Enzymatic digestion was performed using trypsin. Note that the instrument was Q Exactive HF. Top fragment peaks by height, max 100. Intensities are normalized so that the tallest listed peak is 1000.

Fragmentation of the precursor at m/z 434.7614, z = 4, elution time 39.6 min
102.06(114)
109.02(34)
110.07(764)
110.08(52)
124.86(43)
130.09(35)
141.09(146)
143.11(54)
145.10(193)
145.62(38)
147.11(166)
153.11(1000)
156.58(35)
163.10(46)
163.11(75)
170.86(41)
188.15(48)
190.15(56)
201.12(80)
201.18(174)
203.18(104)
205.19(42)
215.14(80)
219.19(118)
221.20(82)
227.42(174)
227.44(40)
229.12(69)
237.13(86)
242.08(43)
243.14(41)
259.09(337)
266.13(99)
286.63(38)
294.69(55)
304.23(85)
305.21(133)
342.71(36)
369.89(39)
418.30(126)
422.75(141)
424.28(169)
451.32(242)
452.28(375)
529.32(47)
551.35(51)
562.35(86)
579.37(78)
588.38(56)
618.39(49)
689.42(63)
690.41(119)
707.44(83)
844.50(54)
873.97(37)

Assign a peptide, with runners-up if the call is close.
(+304.21)-FVELVHQQK(+304.21), near certain, 99%

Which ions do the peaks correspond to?
| m/z | ion |
|---|---|
| 102.06 | immonium E |
| 110.07 | immonium H |
| 305.21 | whole tag |
| 422.75 | y4(2+) |
| 424.28 | a1 |
| 451.32 | y1 |
| 452.28 | b1 |
| 551.35 | b2 |
| 562.35 | y2-17 |
| 579.37 | y2 |
| 689.42 | y3-18 |
| 690.41 | y3-17 |
| 707.44 | y3 |
| 844.50 | y4 |